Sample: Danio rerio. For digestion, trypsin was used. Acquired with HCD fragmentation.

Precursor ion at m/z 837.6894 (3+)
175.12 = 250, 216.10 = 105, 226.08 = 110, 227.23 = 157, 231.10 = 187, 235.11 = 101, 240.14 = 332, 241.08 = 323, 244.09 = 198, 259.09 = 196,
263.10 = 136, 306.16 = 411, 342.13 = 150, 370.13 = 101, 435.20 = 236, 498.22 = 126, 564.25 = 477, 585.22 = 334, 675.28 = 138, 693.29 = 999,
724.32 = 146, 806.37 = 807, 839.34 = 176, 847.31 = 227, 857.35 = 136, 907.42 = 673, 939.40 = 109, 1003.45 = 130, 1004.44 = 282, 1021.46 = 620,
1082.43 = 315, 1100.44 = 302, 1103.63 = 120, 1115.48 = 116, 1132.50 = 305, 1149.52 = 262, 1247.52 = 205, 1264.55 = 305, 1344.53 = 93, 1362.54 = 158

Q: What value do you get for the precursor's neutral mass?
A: A neutral mass of 2510.046 Da follows from (m/z − 1.00728) × 3.

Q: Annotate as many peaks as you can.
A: {"y1": 175.12, "internal NT": 216.10, "a2": 231.10, "internal DF-CO": 235.11, "b2-H2O": 241.08, "internal DQ": 244.09, "b2": 259.09, "internal DF": 263.10, "y2": 306.16, "internal PED": 342.13, "b3-H2O": 370.13, "y3": 435.20, "b4-H2O": 498.22, "y4": 564.25, "internal PEDQD": 585.22, "y5-H2O": 675.28, "y5": 693.29, "b6-H2O": 724.32, "y6": 806.37, "b7-H2O": 839.34, "b7": 857.35, "y7": 907.42, "y8-H2O": 1003.45, "y8-NH3": 1004.44, "y8": 1021.46, "b9-H2O": 1082.43, "b9": 1100.44, "y9-NH3": 1132.50, "y9": 1149.52, "b10": 1247.52, "y10": 1264.55, "b11-H2O": 1344.53, "b11": 1362.54}

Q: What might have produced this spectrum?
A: EEEKPEDQDFDQNTLEEEMR
ID confidence: very high, 99%
Also possible: none

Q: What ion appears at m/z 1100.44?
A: The peak at m/z 1100.44 comes from b9, that is, the first 9 residues (EEEKPEDQD), charge 1+.

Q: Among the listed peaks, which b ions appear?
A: b2, b7, b9, b10 and b11.